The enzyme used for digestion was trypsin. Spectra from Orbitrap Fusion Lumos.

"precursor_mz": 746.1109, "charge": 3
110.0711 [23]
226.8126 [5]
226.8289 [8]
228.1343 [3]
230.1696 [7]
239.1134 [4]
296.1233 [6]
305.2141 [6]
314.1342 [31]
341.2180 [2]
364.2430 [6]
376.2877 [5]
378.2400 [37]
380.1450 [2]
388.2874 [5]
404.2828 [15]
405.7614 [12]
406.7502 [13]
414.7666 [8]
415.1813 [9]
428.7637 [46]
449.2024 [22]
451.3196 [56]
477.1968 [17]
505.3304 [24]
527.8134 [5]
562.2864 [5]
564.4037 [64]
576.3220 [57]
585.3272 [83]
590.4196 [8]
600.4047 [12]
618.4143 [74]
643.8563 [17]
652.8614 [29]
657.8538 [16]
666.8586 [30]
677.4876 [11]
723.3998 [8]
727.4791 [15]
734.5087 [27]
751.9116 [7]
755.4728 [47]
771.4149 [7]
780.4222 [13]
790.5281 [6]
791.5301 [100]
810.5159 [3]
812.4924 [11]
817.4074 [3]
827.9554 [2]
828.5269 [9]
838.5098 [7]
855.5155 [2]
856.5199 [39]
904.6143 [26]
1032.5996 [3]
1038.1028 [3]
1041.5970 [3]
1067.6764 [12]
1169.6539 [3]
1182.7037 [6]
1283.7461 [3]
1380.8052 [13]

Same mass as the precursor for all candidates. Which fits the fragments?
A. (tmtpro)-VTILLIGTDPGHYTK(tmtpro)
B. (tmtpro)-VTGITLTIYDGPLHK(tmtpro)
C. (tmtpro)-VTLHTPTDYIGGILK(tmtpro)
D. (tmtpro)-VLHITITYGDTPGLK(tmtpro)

C: (tmtpro)-VTLHTPTDYIGGILK(tmtpro). Ion matches (b and y): 4 for A, 3 for B, 24 for C and 3 for D.

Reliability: secure, 99%
Annotated peaks:
451.3196: y1+
564.4037: y2+
677.4876: y3+
734.5087: y4+
791.5301: y5+
904.6143: y6+
1067.6764: y7+
1182.7037: y8+
1283.7461: y9+
1380.8052: y10+
404.2828: b1+
505.3304: b2+
618.4143: b3+
755.4728: b4+
378.2400: b4++
856.5199: b5+
428.7637: b5++
527.8134: b7++
1169.6539: b8+
585.3272: b8++
666.8586: b9++
723.3998: b10++
751.9116: b11++
780.4222: b12++
600.4047: b3-H2O+
838.5098: b5-H2O+
576.3220: b8-H2O++
657.8538: b9-H2O++
771.4149: b12-H2O++
827.9554: b13-H2O++
376.2877: a1+
590.4196: a3+
727.4791: a4+
828.5269: a5+
228.1343: internal-IGG
239.1134: internal-HT
296.1233: internal-PTD-H2O
314.1342: internal-PTD
341.2180: internal-IGGI
380.1450: internal-TDY
415.1813: internal-TPTD
449.2024: internal-DYIG
477.1968: internal-PTDY
110.0711: imm(H)
305.2141: intact tag